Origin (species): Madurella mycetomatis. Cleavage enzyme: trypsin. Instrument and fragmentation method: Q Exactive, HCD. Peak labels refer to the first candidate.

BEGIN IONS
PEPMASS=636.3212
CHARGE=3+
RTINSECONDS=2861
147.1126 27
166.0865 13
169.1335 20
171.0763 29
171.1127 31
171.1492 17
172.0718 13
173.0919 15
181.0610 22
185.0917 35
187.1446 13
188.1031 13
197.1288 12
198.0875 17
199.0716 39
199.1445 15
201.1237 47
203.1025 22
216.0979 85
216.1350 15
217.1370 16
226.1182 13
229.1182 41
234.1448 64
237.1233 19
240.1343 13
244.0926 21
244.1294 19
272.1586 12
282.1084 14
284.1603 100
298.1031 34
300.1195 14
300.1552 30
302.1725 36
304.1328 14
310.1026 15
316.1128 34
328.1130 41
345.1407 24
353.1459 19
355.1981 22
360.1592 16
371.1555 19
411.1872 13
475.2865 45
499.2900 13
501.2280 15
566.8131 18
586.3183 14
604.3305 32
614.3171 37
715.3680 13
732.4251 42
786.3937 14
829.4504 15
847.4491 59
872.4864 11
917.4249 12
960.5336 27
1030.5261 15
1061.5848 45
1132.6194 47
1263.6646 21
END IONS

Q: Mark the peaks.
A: 147.1126 = y(1), 234.1448 = y(2), 475.2865 = y(5), 604.3305 = y(6), 732.4251 = y(7), 847.4491 = y(8), 960.5336 = y(9), 1061.5848 = y(10), 1132.6194 = y(11), 566.8131 = y(11)^2, 1263.6646 = y(12), 216.0979 = b(2), 345.1407 = b(3), 216.1350 = y(2)-18, 201.1237 = y(4)-17^2, 586.3183 = y(6)-18, 198.0875 = b(2)-18, 199.0716 = b(2)-17, 328.1130 = b(3)-17, 188.1031 = a(2), 173.0919 = AT internal, 229.1182 = DL internal, 244.0926 = NE internal, 244.1294 = DK internal, 272.1586 = AIS internal, 298.1031 = EAD-18 internal, 300.1552 = ADL internal, 304.1328 = MAT internal, 316.1128 = EAD internal, 360.1592 = DLM internal

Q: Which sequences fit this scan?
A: TNEADLMATIDKEGAISK
Confidence: near certain, 99%

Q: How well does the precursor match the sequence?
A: Taking 636.3191 as the calculated m/z, the error equals +3.4 ppm.

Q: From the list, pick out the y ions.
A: y1, y2, y5, y6, y7, y8, y9, y10, y11 and y12.

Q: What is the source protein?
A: ATP synthase subunit alpha (MMYC01_208904, A0A175VRU2), residues 516 to 533.

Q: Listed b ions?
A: b2 and b3.